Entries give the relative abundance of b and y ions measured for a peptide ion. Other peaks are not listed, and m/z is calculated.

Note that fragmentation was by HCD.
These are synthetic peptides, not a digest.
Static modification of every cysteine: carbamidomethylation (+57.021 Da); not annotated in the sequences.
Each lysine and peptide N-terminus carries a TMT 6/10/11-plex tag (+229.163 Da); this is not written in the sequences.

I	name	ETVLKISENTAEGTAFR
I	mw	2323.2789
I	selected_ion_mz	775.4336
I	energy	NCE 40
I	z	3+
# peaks
'175.12','100' <y1>
'322.19','11' <y2>
'359.21','57' <b1>
'376.19','8' <y7++>
'393.22','9' <y3>
'460.26','53' <b2>
'494.27','3' <y4>
'515.34','51' <b5++>
'551.29','62' <y5>
'559.33','55' <b3>
'571.88','18' <b6++>
'615.40','13' <b7++>
'672.41','37' <b4>
'679.92','19' <b8++>
'736.94','18' <b9++>
'751.37','15' <y7>
'787.46','12' <b10++>
'822.98','4' <b11++>
'826.94','7' <y13++>
'852.42','13' <y8>
'883.49','6' <y14++>
'887.50','7' <b12++>
'916.01','8' <b13++>
'933.02','3' <y15++>
'966.46','27' <y9>
'983.54','3' <y16++>
'1029.67','3' <b5>
'1075.59','11' <b16++>
'1095.51','10' <y10>
'1182.54','43' <y11>
'1295.62','22' <y12>

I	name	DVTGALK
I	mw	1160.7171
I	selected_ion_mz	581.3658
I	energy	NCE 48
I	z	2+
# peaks
'345.20','100' <b1>
'376.28','37' <y1>
'444.27','20' <b2>
'489.36','16' <y2>
'545.31','14' <b3>
'560.40','5' <y3>
'602.33','27' <b4>
'617.42','12' <y4>
'673.37','23' <b5>
'718.47','9' <y5>
'786.46','5' <b6>
'817.53','6' <y6>

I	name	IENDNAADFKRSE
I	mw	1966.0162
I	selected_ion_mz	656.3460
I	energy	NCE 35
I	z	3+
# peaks
'148.06','4' <y1>
'235.09','3' <y2>
'343.25','16' <b1>
'391.19','3' <y3>
'448.26','100' <y5++>
'472.30','10' <b2>
'505.78','9' <y6++>
'541.30','3' <y7++>
'576.81','6' <y8++>
'586.34','10' <b3>
'633.84','67' <y9++>
'691.35','4' <y10++>
'701.37','44' <b4>
'748.37','11' <y11++>
'788.92','6' <b10++>
'812.89','17' <y12++>
'815.41','13' <b5>
'886.45','6' <b6>
'895.52','4' <y5>
'957.48','2' <b7>
'1072.51','24' <b8>

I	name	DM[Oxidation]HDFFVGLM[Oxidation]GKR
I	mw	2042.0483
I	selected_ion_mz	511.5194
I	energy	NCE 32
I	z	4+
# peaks
'175.12','3' <y1>
'295.20','1' <y3++>
'315.15','20' <b3++>
'345.20','40' <b1>
'372.66','100' <b4++>
'425.26','1' <y5++>
'446.20','27' <b5++>
'453.77','30' <y6++>
'492.23','13' <b2>
'503.31','47' <y7++>
'517.95','5' <y11+++>
'519.73','10' <b6++>
'566.96','11' <y12+++>
'569.27','2' <b7++>
'576.84','63' <y8++>
'597.78','6' <b8++>
'629.29','4' <b3>
'650.38','60' <y9++>
'707.89','38' <y10++>
'776.42','2' <y11++>
'891.39','1' <b5>

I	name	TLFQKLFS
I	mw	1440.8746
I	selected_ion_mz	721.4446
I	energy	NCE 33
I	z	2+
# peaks
'331.22','27' <b1>
'444.30','25' <b2>
'538.85','46' <b5++>
'591.37','16' <b3>
'595.39','86' <b6++>
'668.92','100' <b7++>
'719.43','13' <b4>
'723.46','15' <y4>
'851.52','12' <y5>
'998.59','18' <y6>
'1111.67','14' <y7>

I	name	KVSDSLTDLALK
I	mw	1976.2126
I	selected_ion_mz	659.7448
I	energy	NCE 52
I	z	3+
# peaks
'294.22','15' <b1++>
'343.75','7' <b2++>
'376.28','51' <y1>
'387.27','8' <b3++>
'444.78','100' <b4++>
'445.28','33' <y6++>
'488.30','20' <b5++>
'489.36','24' <y2>
'544.84','6' <b6++>
'545.34','2' <y8++>
'560.40','18' <y3>
'587.43','16' <b1>
'595.36','3' <b7++>
'652.88','12' <b8++>
'673.48','7' <y4>
'686.50','2' <b2>
'788.51','2' <y5>
'888.56','12' <b4>
'889.56','5' <y6>
'975.59','3' <b5>
'1304.75','2' <b8>